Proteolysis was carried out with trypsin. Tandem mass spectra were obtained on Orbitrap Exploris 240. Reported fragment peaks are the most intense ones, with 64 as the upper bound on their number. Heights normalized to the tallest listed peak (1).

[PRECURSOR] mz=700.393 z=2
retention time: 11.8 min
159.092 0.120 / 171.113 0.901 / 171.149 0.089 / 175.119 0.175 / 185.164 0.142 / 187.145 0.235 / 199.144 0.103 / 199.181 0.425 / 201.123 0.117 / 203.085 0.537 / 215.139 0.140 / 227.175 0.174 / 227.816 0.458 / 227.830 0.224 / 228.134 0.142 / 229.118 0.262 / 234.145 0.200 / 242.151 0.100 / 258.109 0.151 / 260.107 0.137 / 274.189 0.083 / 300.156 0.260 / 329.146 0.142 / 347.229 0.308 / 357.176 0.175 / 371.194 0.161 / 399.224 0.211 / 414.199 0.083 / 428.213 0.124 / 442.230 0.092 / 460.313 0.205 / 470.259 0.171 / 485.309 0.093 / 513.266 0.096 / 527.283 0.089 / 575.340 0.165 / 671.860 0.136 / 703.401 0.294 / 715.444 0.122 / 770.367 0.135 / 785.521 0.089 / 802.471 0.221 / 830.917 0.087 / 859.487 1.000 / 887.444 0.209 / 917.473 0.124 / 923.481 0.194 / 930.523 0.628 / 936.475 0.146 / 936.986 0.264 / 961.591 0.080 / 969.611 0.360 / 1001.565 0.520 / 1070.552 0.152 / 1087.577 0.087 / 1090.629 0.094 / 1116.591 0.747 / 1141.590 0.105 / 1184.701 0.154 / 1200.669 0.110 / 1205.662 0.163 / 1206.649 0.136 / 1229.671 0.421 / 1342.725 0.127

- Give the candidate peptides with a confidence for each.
  AVLDAAGVQDILSK [0.99]

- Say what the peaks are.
  234.145 (y2 +SK), 347.229 (y3 +L), 460.313 (y4 +I), 575.340 (y5 +D), 703.401 (y6 +Q), 802.471 (y7 +V), 859.487 (y8 +G), 930.523 (y9 +A), 1001.565 (y10 +A), 1116.591 (y11 +D), 1229.671 (y12 +L), 171.113 (b2 +AV), 399.224 (b4 +LD), 470.259 (b5 +A), 199.181 (int IL-CO), 201.123 (int LS), 227.175 (int IL), 228.134 (int VQ), 229.118 (int LD), 258.109 (int DAA), 300.156 (int LDA), 357.176 (int QDI), 371.194 (int LDAA)

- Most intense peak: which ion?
  mz=859.487; ion=y8; description=the last 8 residues (GVQDILSK), charge 1+

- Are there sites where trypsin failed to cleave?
  No.